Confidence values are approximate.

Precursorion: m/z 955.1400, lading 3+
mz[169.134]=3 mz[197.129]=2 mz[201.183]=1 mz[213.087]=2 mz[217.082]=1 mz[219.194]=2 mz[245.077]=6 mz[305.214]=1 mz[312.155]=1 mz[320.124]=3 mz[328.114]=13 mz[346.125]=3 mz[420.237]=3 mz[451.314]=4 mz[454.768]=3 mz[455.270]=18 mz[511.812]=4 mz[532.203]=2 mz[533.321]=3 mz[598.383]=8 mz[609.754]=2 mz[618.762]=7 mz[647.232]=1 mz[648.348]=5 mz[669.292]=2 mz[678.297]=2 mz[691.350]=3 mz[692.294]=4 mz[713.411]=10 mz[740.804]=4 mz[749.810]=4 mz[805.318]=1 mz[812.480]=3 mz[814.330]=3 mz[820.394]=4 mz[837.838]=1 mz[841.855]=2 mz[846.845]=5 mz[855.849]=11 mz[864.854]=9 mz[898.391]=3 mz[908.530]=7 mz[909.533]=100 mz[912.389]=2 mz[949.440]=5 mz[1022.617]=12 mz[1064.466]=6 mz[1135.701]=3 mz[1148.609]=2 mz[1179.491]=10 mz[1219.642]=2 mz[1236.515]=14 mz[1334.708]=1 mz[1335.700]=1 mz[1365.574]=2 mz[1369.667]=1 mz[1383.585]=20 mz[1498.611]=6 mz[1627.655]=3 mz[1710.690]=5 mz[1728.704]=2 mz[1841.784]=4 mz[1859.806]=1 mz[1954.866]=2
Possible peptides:
1) [+304.2054]-DLDGDEDDGFDETLIPVDFK[+304.2054] (confidence 0.99)
Molecular formula: C112[13C]14H191N27[15N]2O46
Theoretical neutral mass: 2862.3908 Da
Precursor neutral mass: 2862.398 Da
Residues the ladder does not order: G4-D5
Fragment assignments:
169.134  internal-PV-CO
197.129  internal-PV
217.082  internal-DE-CO
245.077  internal-DE
305.214  intact tag
312.155  internal-PVD
320.124  internal-DGF
328.114  internal-DET-H2O
346.125  internal-DET
420.237  b1
451.314  y1
455.270  y5^2+
511.812  y6^2+
533.321  b2
598.383  y2
648.348  b3
713.411  y3
812.480  y4
820.394  b5
909.533  y5
949.440  b6
1022.617  y6
1064.466  b7
1135.701  y7
1179.491  b8
1236.515  b9
1365.574  b10-H2O
1383.585  b10
1498.611  b11
1627.655  b12
1710.690  b13-H2O
1728.704  b13
1841.784  b14
1954.866  b15

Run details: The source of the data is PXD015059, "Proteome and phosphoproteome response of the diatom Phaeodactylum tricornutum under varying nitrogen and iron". The specimen is from Phaeodactylum tricornutum. Sample conditions: material: cells; fraction: fraction 1. The instrument was LTQ Orbitrap Velos.